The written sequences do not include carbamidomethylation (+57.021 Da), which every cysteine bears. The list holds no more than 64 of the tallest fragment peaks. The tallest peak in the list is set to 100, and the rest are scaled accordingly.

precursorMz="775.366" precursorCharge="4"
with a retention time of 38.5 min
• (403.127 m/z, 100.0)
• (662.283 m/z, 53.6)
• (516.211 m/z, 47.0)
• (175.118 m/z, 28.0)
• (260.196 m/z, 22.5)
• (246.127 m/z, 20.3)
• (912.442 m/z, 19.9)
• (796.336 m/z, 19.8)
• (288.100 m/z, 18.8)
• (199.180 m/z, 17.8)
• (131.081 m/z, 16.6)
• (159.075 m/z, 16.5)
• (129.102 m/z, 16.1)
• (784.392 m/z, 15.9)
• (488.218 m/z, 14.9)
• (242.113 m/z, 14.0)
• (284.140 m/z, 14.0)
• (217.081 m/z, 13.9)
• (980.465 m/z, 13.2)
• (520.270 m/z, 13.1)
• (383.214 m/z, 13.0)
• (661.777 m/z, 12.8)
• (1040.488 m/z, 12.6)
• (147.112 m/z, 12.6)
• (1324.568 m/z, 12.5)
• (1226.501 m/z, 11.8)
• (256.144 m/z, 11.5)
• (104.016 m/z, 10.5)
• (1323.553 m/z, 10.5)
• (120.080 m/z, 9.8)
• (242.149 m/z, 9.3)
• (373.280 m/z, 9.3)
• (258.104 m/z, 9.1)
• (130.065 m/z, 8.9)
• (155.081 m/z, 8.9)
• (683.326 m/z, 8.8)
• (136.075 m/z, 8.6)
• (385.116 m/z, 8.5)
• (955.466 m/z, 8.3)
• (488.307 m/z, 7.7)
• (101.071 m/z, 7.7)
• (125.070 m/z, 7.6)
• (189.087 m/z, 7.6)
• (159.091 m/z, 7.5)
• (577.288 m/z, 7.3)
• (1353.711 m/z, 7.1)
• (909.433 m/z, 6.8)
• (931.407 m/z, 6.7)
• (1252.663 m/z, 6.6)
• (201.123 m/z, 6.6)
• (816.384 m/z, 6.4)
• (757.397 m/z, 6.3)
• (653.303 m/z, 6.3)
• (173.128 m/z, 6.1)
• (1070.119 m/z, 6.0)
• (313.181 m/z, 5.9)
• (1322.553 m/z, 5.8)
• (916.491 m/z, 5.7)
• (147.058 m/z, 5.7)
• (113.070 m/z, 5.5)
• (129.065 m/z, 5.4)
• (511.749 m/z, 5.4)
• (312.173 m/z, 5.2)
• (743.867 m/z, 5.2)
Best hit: ASTDTMGRPCLPWNSATVLQQTYHAHR (strong, 90%)
Chemical formula: C132H204N42O41S2
Assigned peaks: 175.12 y(1) | 312.17 y(2) | 383.21 y(3) | 520.27 y(4) | 683.33 y(5) | 784.39 y(6) | 912.44 y(7) | 1040.49 y(8) | 577.29 y(9)^2+ | 1252.66 y(10) | 1353.71 y(11) | 159.08 b(2) | 511.75 y(8)-18^2+ | 242.11 b(3)-18 | 131.08 a(2) | 101.07 Imm-Q | 136.08 Imm-Y | 159.09 Imm-W

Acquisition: Species sampled: Homo sapiens. Digestion: trypsin. The fragmentation method was HCD, and the measurements were made on LTQ Orbitrap Velos.